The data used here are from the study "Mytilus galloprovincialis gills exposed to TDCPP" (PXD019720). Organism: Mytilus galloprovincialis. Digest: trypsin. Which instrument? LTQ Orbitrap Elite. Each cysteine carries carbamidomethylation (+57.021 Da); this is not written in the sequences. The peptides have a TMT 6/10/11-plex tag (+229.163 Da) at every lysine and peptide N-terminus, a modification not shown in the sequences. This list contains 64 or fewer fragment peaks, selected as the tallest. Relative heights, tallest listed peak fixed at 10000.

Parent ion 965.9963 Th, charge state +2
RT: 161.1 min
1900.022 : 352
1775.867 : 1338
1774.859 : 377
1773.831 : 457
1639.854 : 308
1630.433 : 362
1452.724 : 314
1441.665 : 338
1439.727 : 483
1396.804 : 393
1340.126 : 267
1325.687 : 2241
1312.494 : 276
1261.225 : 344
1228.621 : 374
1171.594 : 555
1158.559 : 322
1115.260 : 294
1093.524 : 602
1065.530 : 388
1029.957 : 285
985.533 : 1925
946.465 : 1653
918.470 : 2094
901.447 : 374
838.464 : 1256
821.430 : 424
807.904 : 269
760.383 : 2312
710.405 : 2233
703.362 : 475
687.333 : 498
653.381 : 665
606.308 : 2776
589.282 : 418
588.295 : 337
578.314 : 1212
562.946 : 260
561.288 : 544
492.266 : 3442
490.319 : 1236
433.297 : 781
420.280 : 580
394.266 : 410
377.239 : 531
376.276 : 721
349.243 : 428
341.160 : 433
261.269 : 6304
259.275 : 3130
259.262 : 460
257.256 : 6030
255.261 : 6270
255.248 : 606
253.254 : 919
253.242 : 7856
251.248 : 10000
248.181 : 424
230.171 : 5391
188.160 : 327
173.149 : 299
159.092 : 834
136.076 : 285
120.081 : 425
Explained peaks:
* 376.276 = y1+ +K
* 433.297 = y2+ +G
* 490.319 = y3+ +G
* 653.381 = y4+ +Y
* 710.405 = y5+ +G
* 838.464 = y6+ +Q
* 985.533 = y7+ +F
* 1228.621 = y9+ +GW
* 1325.687 = y10+ +P
* 1439.727 = y11+ +N
* 377.239 = b1+ +F
* 492.266 = b2+ +D
* 606.308 = b3+ +N
* 703.362 = b4+ +P
* 760.383 = b5+ +G
* 946.465 = b6+ +W
* 1093.524 = b7+ +F
* 1441.665 = b10+ +QGY
* 821.430 = y6-NH3+
* 588.295 = b3-H2O+
* 589.282 = b3-NH3+
* 349.243 = a1+
* 578.314 = a3+
* 918.470 = a6+
* 1065.530 = a7+
* 341.160 = int PGW
* 120.081 = immonium F
* 136.076 = immonium Y
* 159.092 = immonium W
* 230.171 = cleaved tag
Possible sequences:
* FDNPGWFQGYGGK: 0.99
Molecular formula: C86[13C]8H129N19[15N]2O23
Intensity explained: 41%
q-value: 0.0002
Stretches of unproven order: none